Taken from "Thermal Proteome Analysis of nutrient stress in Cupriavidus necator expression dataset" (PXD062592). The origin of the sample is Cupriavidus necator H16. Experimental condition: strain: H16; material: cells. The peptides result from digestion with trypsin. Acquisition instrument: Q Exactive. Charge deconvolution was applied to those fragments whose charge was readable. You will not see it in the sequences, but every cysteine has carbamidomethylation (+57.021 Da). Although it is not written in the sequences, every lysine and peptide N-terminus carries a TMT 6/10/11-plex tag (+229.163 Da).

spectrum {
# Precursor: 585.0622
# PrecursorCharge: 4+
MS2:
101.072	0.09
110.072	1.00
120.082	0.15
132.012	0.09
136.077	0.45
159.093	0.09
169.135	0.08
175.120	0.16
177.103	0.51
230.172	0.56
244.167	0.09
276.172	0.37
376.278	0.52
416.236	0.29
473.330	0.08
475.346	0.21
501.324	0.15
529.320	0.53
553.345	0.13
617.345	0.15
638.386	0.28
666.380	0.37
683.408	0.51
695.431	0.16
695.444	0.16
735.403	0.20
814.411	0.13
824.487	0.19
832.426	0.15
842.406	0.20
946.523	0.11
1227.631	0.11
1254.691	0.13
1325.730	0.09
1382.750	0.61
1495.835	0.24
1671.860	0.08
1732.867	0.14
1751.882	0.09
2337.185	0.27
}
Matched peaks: {"y1 +K": 376.278, "y3 +YR": 695.444, "y4 +E": 824.487, "y8": 1254.691, "y9 +A": 1325.730, "y10 +G": 1382.750, "y11 +I": 1495.835, "b2 +GE": 416.236, "b3 +L": 529.320, "b5 +H(+15.99)C": 842.406, "a3": 501.324, "a5": 814.411, "imm H": 110.072, "imm Y": 136.077, "whole tag": 230.172}
Rank 1: GELH(+15.99)CIGATTLDEYRK 70%